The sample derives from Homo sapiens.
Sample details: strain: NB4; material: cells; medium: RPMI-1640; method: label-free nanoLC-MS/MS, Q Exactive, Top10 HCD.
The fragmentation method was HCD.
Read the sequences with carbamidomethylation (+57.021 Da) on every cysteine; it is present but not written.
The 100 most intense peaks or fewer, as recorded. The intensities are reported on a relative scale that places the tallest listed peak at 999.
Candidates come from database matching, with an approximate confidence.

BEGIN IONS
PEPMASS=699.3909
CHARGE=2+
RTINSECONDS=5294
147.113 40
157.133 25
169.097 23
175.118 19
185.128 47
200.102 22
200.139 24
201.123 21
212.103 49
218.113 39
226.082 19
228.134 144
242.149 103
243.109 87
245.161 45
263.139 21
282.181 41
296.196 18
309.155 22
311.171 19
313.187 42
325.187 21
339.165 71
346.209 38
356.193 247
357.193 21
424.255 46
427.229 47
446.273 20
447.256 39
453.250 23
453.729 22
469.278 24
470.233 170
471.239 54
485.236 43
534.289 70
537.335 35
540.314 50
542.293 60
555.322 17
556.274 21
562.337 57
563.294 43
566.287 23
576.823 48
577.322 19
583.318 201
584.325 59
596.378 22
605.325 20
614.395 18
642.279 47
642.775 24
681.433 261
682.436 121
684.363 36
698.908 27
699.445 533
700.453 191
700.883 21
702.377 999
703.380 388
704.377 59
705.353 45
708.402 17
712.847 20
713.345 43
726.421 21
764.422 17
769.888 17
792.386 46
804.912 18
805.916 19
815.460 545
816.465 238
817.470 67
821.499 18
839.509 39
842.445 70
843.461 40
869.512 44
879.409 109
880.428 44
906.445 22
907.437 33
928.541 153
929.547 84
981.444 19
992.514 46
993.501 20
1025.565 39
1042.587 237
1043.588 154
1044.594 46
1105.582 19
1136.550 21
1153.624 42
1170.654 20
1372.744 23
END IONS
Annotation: 147.11 y1 +K | 346.21 y4 +GAA | 447.26 y5 +T | 534.29 y6 +S | 605.33 y7 +A | 702.38 y8 +P | 815.46 y9 +I | 928.54 y10 +I | 1042.59 y11 +N | 1170.65 y12 +Q | 228.13 b2 +(+43.01)-AL | 356.19 b3 +Q | 470.23 b4 +N | 583.32 b5 +I | 201.12 y2-NH3 | 684.36 y8-H2O | 1025.57 y11-NH3 | 1153.62 y12-NH3 | 576.82 y12-H2O(2+) | 339.17 b3-NH3 | 566.29 b5-NH3 | 200.14 a2 | 555.32 a5 | 169.10 int(PA) | 200.10 int(GAA) | 242.15 int(LQ) | 243.11 int(QN) | 282.18 int(IPA) | 469.28 int(LQNI) | 485.24 int(PASTGA) | 357.19 b3+i | 471.24 b4+i | 577.32 y12-H2O(2+)+i | 584.33 b5+i | 703.38 y8+i | 816.47 y9+i | 817.47 y9+2i | 929.55 y10+i | 1043.59 y11+i | 1044.59 y11+2i
Rank 1: (+43.01)-ALQNIIPASTGAAK
Assignment confidence: high
Elemental formula: C60H104N18O20
Theoretical neutral mass: 1396.7674 Da
Precursor error: -0.1 ppm
Intensity explained: 61%
Organism: Homo sapiens
Observed mass: 1396.767 Da
Stretches of unproven order: A1-L2, G11-A13